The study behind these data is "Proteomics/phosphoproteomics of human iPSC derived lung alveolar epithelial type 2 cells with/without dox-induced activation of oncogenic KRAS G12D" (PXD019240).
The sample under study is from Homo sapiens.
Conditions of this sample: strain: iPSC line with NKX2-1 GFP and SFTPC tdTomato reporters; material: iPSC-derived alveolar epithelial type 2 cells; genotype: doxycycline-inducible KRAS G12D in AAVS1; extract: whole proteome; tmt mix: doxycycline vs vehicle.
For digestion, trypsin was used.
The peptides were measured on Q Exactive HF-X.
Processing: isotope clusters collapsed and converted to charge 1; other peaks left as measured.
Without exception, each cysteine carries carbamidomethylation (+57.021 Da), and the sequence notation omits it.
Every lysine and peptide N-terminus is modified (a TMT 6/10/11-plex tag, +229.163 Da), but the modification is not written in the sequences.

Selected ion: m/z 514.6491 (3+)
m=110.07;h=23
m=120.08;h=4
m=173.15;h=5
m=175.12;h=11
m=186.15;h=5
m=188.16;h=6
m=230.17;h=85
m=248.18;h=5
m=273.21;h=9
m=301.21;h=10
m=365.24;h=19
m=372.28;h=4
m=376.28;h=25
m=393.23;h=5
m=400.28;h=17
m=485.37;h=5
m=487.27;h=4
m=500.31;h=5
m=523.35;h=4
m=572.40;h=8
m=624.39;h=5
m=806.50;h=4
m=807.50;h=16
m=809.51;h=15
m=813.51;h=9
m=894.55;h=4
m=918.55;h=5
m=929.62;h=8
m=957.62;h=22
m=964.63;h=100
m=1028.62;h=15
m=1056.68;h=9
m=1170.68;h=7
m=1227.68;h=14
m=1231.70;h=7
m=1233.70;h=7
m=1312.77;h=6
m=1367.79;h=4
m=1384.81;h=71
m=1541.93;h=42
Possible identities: {"AMKETFK": 0.90}
Chemical formula: C62[13C]12H123N12[15N]3O17S
Calculated mass: 1540.9256 Da
Bond coverage: 4 of 6
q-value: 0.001
From protein: Glutamine and serine-rich protein 1 (QSER1, Q2KHR3)
Residues: 1544-1550
Protein's organism: Homo sapiens
Neutral mass: 1540.925 Da
Stretches of unproven order: M2-E4
Assignments: y1 = 376.28, y2 = 523.35, y3 = 624.39, b1 = 301.21, b4 = 918.55, a1 = 273.21, precursor = 1541.93, Imm-F = 120.08, intact tag = 230.17